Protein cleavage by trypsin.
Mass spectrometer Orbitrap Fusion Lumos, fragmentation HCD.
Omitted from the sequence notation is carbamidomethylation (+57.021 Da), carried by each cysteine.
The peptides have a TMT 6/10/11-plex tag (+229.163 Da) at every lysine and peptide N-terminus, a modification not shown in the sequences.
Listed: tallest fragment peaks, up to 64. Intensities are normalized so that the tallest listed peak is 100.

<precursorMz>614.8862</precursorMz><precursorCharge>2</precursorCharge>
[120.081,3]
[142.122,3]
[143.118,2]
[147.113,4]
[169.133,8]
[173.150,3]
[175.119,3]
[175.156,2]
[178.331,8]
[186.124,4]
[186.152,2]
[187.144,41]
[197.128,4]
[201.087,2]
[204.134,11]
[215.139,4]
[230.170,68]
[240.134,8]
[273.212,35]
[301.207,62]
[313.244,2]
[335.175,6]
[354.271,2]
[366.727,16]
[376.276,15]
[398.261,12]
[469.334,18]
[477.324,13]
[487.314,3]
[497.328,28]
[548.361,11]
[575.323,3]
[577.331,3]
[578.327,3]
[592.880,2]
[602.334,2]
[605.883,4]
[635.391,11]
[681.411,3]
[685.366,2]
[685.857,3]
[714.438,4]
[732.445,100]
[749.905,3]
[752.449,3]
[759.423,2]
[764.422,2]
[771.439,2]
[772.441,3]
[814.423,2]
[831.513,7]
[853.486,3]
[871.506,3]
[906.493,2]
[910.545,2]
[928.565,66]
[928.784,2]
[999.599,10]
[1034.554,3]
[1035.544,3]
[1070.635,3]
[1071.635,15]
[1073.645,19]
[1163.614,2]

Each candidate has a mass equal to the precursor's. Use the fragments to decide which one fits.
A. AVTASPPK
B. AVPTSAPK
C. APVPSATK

Candidate C: APVPSATK. Count the b and y ions that match: 4 for A, 7 for B and 13 for C.

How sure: 99%
Fragment assignments:
169.133: int(PV-CO)
197.128: int(PV)
230.170: tag ion
273.212: a1
301.207: b1
366.727: y5 2+
376.276: y1
398.261: b2
469.334: a3
477.324: y2
497.328: b3
548.361: y3
605.883: prec-H2O 2+
635.391: y4
681.411: b5
714.438: y5-H2O
732.445: y5
752.449: b6
831.513: y6
928.565: y7